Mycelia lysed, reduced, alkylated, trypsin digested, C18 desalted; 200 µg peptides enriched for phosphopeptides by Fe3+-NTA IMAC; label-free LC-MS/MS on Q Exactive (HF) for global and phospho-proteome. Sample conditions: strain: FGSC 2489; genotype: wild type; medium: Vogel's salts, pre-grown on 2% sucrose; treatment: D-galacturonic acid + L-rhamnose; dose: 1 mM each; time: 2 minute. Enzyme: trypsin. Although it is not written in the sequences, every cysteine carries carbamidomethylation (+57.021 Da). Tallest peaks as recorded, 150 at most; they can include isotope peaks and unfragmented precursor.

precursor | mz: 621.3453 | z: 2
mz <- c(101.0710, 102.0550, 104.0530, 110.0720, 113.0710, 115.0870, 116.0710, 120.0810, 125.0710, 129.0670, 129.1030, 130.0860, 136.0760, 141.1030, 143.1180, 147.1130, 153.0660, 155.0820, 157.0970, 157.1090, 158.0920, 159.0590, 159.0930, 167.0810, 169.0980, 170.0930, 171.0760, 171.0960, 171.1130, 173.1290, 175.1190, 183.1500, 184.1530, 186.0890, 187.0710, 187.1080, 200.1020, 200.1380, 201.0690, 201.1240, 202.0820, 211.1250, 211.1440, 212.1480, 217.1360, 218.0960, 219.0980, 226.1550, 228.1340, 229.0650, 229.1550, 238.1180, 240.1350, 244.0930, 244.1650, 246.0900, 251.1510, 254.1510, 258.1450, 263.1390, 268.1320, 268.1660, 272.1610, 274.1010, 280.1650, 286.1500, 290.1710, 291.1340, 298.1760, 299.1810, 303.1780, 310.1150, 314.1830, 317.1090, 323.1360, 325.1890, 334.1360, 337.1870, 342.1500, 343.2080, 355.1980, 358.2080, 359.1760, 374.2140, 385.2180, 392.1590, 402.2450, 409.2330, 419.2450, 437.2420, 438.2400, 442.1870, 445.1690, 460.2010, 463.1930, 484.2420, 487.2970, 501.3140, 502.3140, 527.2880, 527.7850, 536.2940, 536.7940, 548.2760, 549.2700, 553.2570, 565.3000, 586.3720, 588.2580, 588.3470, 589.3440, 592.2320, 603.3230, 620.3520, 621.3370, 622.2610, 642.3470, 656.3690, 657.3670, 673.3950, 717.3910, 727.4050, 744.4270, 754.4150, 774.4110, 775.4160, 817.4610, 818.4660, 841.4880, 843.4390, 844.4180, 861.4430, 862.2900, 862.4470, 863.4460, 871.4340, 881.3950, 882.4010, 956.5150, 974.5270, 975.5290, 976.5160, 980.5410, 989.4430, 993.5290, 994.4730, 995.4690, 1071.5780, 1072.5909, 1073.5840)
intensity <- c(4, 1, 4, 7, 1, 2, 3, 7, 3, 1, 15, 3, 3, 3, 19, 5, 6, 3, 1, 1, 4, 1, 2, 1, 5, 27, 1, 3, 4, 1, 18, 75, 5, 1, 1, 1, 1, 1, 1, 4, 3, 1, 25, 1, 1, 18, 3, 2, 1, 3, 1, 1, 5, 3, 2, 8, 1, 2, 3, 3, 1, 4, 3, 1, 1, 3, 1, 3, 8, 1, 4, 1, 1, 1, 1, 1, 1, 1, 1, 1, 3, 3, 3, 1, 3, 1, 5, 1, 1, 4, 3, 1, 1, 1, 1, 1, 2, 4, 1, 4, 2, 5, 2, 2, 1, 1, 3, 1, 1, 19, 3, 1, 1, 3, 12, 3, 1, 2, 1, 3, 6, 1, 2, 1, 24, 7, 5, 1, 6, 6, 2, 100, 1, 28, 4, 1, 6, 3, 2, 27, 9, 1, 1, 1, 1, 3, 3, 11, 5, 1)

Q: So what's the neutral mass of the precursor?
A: 1240.676 Da, calculated as (m/z − 1.00728) × 2.

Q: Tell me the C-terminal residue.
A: Arginine, R.

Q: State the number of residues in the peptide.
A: The peptide is 12 residues long.

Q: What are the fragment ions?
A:
175.1190: y1
303.1780: y2
402.2450: y3
501.3140: y4
588.3470: y5
717.3910: y6
774.4110: y7
861.4430: y8
974.5270: y9
1071.5780: y10
536.2940: y10^2
171.1130: b2
268.1660: b3
157.1090: y1-H2O
158.0920: y1-NH3
286.1500: y2-NH3
385.2180: y3-NH3
843.4390: y8-H2O
844.4180: y8-NH3
956.5150: y9-H2O
527.2880: y10-H2O^2
143.1180: a2
169.0980: int SV-H2O
173.1290: int LS-CO
183.1500: int IP-CO
187.0710: int GE
187.1080: int SV
200.1380: int VQ-CO
201.1240: int LS
211.1440: int IP
228.1340: int VQ
240.1350: int LSG-H2O
258.1450: int LSG
274.1010: int SGE
280.1650: int PLS-H2O
298.1760: int PLS
355.1980: int PLSG
484.2420: int PLSGE
101.0710: immonium Q
102.0550: immonium E
184.1530: int IP-CO+i
212.1480: int IP+i
299.1810: int PLS+i
502.3140: y4+i
527.7850: y10-H2O^2+i
536.7940: y10^2+i
775.4160: y7+i
862.4470: y8+i
863.4460: y8+2i
975.5290: y9+i

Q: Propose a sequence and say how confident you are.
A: GIPLSGESVVQR
Conf.: secure